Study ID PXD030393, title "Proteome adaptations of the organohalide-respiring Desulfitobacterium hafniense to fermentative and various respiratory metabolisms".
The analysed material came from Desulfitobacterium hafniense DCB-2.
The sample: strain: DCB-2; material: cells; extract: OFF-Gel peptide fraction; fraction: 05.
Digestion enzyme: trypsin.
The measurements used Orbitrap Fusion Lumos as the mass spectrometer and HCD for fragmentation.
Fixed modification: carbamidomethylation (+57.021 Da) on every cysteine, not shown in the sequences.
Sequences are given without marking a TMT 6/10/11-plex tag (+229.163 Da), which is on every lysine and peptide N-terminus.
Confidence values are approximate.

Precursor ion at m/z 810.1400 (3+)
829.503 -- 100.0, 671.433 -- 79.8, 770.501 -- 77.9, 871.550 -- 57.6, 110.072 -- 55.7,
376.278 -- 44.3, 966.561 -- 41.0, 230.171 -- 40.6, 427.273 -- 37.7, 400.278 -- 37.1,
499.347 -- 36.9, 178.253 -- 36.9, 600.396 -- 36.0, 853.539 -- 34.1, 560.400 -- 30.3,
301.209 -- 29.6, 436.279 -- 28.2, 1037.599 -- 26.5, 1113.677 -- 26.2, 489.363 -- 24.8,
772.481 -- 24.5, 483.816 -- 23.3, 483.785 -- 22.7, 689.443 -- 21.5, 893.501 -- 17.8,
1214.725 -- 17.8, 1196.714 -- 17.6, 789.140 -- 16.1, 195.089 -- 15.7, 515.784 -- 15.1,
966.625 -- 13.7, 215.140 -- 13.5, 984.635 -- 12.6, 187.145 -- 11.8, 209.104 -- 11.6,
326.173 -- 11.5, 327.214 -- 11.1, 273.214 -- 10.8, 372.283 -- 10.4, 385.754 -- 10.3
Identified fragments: y1+ +K = 376.278; y2+ +L = 489.363; y3+ +A = 560.400; y4+ +E = 689.443; y6+ +GM(ox) = 893.501; y7++ +H = 515.784; b1+ +A = 301.209; b2+ +V = 400.278; b3+ +V = 499.347; b4+ +T = 600.396; b5+ +A = 671.433; b6+ +V = 770.501; b7+ +T = 871.550; b8+ +L = 984.635; b9+ +E = 1113.677; b10+ +T = 1214.725; y5-CH4SO+ = 772.481; y6-CH4SO+ = 829.503; y7-CH4SO+ = 966.561; y7-CH4SO++ = 483.785; y8-CH4SO+ = 1037.599; b7-H2O+ = 853.539; b8-H2O+ = 966.625; b10-H2O+ = 1196.714; a1+ = 273.214; a2+ = 372.283; internal TL-CO = 187.145; internal HG = 195.089; internal AH = 209.104; internal TL = 215.140; immonium H = 110.072; whole tag = 230.171
Hits:
#1 AVVTAVTLETLAHGM(ox)EALK (0.99)
Formula: C102[13C]8H188N24[15N]2O32S
Calculated mass: 2427.3813 Da
Matched intensity: 85%
Bonds covered: 16 of 18
Source protein: Precorrin-6y C5,15-methyltransferase (Decarboxylating), CbiE subunit (Dhaf_1296, B8G234)
Organism: Desulfitobacterium hafniense
Precursor neutral mass: 2427.398 Da
Order taken from the database: L11-A12, G14-M15